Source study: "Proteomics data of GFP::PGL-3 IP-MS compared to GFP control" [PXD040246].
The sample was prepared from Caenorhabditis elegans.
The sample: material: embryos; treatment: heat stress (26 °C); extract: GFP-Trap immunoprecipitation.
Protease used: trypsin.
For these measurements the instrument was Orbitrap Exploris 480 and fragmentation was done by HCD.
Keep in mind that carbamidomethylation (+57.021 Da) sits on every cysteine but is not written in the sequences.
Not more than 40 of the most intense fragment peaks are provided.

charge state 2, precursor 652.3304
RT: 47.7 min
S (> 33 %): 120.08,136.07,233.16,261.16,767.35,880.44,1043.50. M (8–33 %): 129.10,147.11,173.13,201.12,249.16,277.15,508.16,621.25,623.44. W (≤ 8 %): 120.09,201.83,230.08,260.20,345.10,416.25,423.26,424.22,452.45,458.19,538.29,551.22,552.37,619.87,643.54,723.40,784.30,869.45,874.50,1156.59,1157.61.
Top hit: FLYINDDYIK
Match confidence: 0.99
Mods: none
Monoisotopic mass: 1302.6496 Da
Precursor mass error: -2.6 ppm
Matched intensity: 84%
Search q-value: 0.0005
Order not fixed by the main ion series: N5-D6
Fragment matches:
120.08 immonium F
129.10 y1-18
136.07 immonium Y
147.11 y1
230.08 int(ND)
233.16 a2
249.16 int(LY-28)
260.20 y2
261.16 b2
277.15 int(LY)
345.10 int(NDD)
423.26 y3
424.22 b3
458.19 int(INDD)
508.16 int(NDDY)
538.29 y4
767.35 y6
880.44 y7
1043.50 y8
1156.59 y9